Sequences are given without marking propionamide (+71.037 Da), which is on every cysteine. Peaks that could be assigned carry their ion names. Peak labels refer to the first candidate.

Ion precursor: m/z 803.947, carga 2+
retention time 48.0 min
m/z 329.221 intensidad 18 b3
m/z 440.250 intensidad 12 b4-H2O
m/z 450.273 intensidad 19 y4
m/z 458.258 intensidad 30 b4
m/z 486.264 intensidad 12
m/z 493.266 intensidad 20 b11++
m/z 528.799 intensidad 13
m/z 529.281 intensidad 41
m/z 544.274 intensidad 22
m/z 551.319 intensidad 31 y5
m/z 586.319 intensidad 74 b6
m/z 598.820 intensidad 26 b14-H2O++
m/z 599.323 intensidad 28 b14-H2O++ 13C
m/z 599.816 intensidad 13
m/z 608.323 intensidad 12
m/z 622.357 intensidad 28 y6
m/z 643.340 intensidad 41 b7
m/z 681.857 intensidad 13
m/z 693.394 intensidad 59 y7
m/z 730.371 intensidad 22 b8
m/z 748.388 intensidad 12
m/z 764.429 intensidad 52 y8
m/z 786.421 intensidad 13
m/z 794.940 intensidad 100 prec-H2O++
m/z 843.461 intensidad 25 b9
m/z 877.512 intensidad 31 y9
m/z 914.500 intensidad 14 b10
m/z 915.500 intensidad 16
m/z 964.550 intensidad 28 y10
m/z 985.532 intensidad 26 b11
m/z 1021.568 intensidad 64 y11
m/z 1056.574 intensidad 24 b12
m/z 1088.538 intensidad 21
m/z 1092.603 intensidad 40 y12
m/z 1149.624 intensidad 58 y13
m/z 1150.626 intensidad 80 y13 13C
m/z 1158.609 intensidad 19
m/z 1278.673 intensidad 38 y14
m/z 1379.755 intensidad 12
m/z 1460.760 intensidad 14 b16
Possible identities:
1) KTVEGAGSIAAATGFVK: 0.99
Matched intensity: 82%
Bonds covered: 12 of 16
Source protein: Alpha-synuclein (SNCA, P37840)
Location: 80-96
Species: Homo sapiens
Neutral mass: 1605.879 Da
Order not fixed by the main ion series: K1-V3, G14-V16

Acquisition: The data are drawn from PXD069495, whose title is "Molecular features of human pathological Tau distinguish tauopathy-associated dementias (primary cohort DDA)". Sample from Homo sapiens. The sample: material: cerebral cortex; clinical group: chronic traumatic encephalopathy; extract: sarkosyl-insoluble fraction. Proteins were cut into peptides with trypsin. The experiment used timsTOF Pro as its mass spectrometer.